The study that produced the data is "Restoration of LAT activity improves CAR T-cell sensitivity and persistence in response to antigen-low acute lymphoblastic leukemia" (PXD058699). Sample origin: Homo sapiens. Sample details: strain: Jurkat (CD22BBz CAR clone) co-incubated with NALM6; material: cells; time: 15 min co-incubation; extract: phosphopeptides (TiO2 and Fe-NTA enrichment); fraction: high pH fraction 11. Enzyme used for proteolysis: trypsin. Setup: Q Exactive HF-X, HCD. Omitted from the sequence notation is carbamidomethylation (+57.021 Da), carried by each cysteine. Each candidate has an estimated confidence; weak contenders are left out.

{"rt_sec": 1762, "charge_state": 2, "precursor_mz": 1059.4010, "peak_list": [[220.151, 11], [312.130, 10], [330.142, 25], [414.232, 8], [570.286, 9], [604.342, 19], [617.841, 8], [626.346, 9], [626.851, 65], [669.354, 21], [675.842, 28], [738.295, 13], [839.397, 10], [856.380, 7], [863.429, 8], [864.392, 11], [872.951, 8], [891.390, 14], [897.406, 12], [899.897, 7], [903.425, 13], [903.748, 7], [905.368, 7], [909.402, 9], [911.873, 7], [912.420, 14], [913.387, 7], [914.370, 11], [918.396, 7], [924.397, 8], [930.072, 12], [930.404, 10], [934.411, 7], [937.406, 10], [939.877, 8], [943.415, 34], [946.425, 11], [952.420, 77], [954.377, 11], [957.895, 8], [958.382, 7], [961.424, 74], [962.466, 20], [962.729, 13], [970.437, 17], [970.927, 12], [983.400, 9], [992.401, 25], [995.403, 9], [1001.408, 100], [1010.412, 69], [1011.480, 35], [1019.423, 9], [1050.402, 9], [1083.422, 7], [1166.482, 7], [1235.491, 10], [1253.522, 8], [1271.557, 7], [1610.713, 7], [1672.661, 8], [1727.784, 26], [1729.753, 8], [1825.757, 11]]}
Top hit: R(+6)GGHSS(ph)VS(ph)TESESSSFHSS
Conf.: 0.30
Other candidates: R(+6)GGHSS(ph)VST(ph)ESESSSFHSS, 0.25; R(+6)GGHS(ph)SVS(ph)TESESSSFHSS, 0.20; R(+6)GGHS(ph)SVST(ph)ESESSSFHSS, 0.15
Same sequence; the site is what is uncertain.
Protein match: C-X-C chemokine receptor type 4 (CXCR4, P61073)
Residues: 334-352
Species: Homo sapiens
Measured neutral mass: 2116.787 Da
Peak assignments under the best match: parent-H3PO4++ 1010.41; y3 330.14; b7-H3PO4 669.35; y7 738.30; y9 954.38; b17-H3PO4++ 914.37; b2 220.15; b9-H3PO4 937.41; y3-H2O 312.13; parent-H2O++ 1050.40; b6-H3PO4 570.29; b18-H3PO4++ 957.90; b4 414.23; y10 1083.42; y11-H2O 1166.48